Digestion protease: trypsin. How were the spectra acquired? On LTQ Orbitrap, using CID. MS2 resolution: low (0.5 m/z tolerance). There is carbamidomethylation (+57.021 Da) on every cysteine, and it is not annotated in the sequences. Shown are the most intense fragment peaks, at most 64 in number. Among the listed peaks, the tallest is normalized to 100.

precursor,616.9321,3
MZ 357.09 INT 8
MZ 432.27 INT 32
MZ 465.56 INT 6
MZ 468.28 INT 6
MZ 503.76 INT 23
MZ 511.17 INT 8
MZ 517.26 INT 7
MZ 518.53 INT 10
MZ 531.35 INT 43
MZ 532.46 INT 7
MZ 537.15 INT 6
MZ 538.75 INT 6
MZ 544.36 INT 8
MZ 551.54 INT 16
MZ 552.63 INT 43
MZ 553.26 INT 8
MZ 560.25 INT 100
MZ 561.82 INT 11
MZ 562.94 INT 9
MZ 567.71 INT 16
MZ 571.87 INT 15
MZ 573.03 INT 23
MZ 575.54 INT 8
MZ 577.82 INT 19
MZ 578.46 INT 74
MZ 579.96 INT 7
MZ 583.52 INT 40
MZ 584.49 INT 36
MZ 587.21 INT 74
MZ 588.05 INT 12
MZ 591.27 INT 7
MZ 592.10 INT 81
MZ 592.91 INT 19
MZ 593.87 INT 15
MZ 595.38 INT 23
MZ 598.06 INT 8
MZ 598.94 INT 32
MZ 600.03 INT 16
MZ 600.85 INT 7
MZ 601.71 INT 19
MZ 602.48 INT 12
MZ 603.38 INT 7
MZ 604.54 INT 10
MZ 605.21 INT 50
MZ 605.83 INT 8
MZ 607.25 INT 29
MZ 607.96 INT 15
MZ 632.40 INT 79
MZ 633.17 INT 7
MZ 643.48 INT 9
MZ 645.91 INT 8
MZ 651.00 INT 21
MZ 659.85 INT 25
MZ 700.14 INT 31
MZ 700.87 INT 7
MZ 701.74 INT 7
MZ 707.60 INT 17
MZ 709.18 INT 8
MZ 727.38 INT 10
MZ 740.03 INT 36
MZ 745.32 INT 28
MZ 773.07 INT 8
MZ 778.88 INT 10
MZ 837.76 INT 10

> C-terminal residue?
Arginine, i.e. R.

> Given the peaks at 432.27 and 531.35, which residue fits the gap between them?
The residue matching the gap of 99.08 is valine (V), residue mass 99.07.

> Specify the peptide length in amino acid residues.
15 residues in total.

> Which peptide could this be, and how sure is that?
1. LRS[+79.9663]ADS[+79.9663]ENALTVQER - almost certain, 99%

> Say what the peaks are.
432.27 y3, 468.28 b8-H3PO4^2+, 503.76 b9-H3PO4^2+, 517.26 b8^2+, 531.35 y4, 532.46 y4 iso1, 552.63 b9^2+, 560.25 b10-H3PO4^2+, 632.40 y5, 659.85 b11^2+, 745.32 y6